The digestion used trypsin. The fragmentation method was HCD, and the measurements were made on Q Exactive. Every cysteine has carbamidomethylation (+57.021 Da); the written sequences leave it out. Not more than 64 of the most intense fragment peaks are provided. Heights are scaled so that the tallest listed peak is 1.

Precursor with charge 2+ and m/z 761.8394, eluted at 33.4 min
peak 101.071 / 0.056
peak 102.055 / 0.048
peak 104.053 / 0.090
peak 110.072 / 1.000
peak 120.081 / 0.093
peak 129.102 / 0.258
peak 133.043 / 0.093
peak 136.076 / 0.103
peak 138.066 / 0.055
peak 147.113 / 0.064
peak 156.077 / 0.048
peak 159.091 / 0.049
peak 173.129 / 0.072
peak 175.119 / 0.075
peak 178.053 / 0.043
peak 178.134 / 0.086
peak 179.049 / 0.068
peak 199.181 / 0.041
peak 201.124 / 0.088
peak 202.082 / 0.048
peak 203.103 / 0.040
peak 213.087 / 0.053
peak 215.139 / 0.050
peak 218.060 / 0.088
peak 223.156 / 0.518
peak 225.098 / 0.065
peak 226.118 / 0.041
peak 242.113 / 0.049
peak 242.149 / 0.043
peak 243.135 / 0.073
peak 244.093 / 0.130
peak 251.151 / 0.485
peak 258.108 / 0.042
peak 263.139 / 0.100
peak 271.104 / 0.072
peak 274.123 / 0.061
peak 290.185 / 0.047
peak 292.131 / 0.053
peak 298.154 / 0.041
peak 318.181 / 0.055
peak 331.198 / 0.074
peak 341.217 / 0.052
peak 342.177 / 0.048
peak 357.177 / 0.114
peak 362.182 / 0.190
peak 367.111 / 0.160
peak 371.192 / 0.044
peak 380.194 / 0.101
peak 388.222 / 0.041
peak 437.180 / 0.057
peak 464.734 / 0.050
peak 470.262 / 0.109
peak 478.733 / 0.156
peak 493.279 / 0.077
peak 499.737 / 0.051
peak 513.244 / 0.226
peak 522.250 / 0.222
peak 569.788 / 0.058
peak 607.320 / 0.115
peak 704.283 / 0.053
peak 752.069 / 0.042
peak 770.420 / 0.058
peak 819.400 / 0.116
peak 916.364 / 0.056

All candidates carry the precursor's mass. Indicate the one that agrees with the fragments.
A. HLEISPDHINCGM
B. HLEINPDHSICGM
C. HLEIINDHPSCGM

B

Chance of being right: 0.99
Ions assigned: immonium E at 102.055 | immonium M at 104.053 | immonium H at 110.072 | immonium C(cam) at 133.043 | internal SI-CO at 173.129 | internal SI at 201.124 | internal PD at 213.087 | internal LE-CO at 215.139 | internal CG at 218.060 | a2 at 223.156 | internal HS at 225.098 | internal LE at 243.135 | b2 at 251.151 | internal IC at 274.123 | internal EIN at 357.177 | b3-H2O at 362.182 | y3 at 367.111 | b3 at 380.194 | internal PDHS at 437.180 | internal LEIN at 470.262 | b8^2 at 478.733 | b4 at 493.279 | b9-H2O^2 at 513.244 | b9^2 at 522.250 | b10-H2O^2 at 569.788 | b5 at 607.320 | y6 at 704.283 | b7 at 819.400 | y8 at 916.364